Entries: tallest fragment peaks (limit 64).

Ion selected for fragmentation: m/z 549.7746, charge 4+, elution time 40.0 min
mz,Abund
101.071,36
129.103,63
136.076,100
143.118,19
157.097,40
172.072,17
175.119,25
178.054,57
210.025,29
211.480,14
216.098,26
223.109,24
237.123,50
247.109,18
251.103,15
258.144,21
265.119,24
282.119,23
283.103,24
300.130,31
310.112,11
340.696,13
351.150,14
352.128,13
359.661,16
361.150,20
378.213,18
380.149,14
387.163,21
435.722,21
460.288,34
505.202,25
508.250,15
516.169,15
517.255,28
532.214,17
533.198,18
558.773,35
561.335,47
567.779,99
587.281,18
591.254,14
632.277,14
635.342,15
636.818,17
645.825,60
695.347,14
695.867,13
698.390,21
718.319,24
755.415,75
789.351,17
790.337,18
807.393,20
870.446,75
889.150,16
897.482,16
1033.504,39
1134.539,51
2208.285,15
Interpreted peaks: 175.119 y1 +R, 460.288 y4 +ALT, 561.335 y5 +T, 698.390 y6 +H, 755.415 y7 +G, 378.213 y7 2+, 870.446 y8 +D, 435.722 y8 2+, 1033.504 y9 +Y, 517.255 y9 2+, 567.779 y10 2+ +T, 645.825 y12 2+ +GV, 251.103 b2 +YS, 340.696 y6-H2O 2+, 508.250 y9-H2O 2+, 558.773 y10-H2O 2+, 636.818 y12-H2O 2+, 361.150 b3-H2O, 532.214 b5-H2O, 533.198 b5-NH3, 718.319 b7-H2O, 789.351 b8-H2O, 790.337 b8-NH3, 223.109 a2, 129.103 internal-VG-CO, 157.097 internal-VG, 172.072 internal-GN, 216.098 internal-SQ, 237.123 internal-TY-CO, 247.109 internal-TY-H2O, 258.144 internal-VSA, 265.119 internal-TY, 300.130 internal-QGN, 310.112 internal-DGH, 387.163 internal-SQGN, 101.071 Imm-Q, 136.076 Imm-Y
Leading candidate: YSQGNVSAVGVTYDGHTALTR
Match confidence: 0.99
Next best: none
Precursor mass error: +3.9 ppm | Intensity explained: 72% | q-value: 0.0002

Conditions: The protease used was trypsin. MS2 spectra: HCD, acquired on Q Exactive.